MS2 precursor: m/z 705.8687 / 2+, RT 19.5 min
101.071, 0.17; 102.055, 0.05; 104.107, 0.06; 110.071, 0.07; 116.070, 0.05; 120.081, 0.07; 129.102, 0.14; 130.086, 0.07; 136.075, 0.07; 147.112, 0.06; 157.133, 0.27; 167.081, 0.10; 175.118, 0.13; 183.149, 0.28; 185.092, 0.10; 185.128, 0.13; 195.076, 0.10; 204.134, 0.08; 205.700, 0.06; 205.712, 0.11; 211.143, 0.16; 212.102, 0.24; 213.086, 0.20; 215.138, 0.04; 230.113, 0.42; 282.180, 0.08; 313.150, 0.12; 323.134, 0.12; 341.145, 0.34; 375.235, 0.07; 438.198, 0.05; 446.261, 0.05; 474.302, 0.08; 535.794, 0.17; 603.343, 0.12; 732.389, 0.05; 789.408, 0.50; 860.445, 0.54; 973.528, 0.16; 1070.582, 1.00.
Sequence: [Delta:H(2)C(2)]-EGQPLAGEEVSIR (80%)
Measured neutral mass: 1409.723 Da
Fragment annotation: 101.071 Imm-Q; 102.055 Imm-E; 157.133 internal LA-CO; 175.118 y1; 183.149 internal PL-CO; 185.092 a2; 185.128 internal LA; 195.076 b2-H2O; 211.143 internal PL; 213.086 b2; 282.180 internal PLA; 313.150 a3; 323.134 b3-H2O; 341.145 b3; 375.235 y3; 438.198 b4; 474.302 y4; 535.794 y10++; 603.343 y5; 732.389 y6; 789.408 y7; 860.445 y8; 973.528 y9; 1070.582 y10

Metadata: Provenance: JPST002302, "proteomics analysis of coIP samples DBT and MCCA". Species: Mus musculus. The proteins underwent trypsin digestion. Run on Q Exactive, fragmented with HCD.